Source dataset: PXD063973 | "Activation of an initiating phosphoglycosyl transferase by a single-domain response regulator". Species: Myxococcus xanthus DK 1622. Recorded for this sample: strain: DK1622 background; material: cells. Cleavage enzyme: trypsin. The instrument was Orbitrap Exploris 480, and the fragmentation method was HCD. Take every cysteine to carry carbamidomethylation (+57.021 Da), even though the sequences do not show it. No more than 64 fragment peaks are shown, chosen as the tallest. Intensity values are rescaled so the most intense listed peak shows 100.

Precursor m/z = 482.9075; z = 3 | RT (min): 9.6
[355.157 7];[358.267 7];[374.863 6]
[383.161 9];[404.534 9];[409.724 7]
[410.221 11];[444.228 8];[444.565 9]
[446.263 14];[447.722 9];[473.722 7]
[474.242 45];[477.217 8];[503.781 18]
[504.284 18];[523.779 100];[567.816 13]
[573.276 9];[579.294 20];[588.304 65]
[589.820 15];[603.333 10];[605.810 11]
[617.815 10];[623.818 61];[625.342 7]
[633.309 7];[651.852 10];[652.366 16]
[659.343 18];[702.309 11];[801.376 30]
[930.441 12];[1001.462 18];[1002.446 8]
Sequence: EAAEVERTDAEVK
Confidence in the match: high, 99%
Other contenders: none found
Modifications: none | Monoisotopic mass: 1445.6998 Da | Backbone bonds with an ion: 7 of 12 | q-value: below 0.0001 | Neutral mass: 1445.701 Da | Residues the ladder does not order: R7-D9, A10-K13
Fragment matches:
[355.157 7] none;[358.267 7] none;[374.863 6] none
[383.161 9] b4-H2O;[404.534 9] none;[409.724 7] y7 2+
[410.221 11] none;[444.228 8] none;[444.565 9] none
[446.263 14] y4;[447.722 9] none;[473.722 7] none
[474.242 45] y8 2+;[477.217 8] none;[503.781 18] none
[504.284 18] none;[523.779 100] y9 2+;[567.816 13] none
[573.276 9] none;[579.294 20] y10-H2O 2+;[588.304 65] y10 2+
[589.820 15] none;[603.333 10] none;[605.810 11] none
[617.815 10] none;[623.818 61] y11 2+;[625.342 7] none
[633.309 7] none;[651.852 10] none;[652.366 16] none
[659.343 18] y12 2+;[702.309 11] none;[801.376 30] none
[930.441 12] y8-NH3;[1001.462 18] b9;[1002.446 8] none